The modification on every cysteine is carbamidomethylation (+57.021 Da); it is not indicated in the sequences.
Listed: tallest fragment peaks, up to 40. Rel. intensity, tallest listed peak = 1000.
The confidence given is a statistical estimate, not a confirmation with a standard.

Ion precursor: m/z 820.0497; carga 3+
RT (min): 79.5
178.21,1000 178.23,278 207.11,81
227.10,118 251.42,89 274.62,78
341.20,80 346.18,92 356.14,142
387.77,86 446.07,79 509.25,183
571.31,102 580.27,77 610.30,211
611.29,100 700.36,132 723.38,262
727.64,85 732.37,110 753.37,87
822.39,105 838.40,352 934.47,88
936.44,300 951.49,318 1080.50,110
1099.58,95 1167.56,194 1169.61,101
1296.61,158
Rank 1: K(gg)PGMFFNPEESELDLTYGNR (prob. 99%)
Modified residues: a diglycine remnant of ubiquitin on K1 | Precursor mass error: +0.1 ppm | Backbone bonds with an ion: 10 of 19 | Protein's organism: Homo sapiens | Neutral mass: 2457.127 Da | Order taken from the database: K1-F6, P8-E9, S11-E12, G18-R20
Assigned peaks: [(227.10, "int. PE"), (346.18, "y3"), (356.14, "int. PEE"), (509.25, "y4"), (610.30, "y5"), (723.38, "y6"), (822.39, "b6"), (838.40, "y7"), (934.47, "y8-NH3"), (936.44, "b7"), (951.49, "y8"), (1167.56, "y10"), (1296.61, "y11")]

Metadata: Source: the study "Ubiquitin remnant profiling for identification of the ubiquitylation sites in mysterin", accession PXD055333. Sample organism: Homo sapiens. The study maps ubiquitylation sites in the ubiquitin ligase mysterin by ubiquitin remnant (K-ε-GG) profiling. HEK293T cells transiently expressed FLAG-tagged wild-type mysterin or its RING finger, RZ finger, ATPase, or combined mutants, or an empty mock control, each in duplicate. Proteins were subjected to digestion with trypsin. Acquisition details: instrument Orbitrap Fusion Lumos, fragmentation HCD.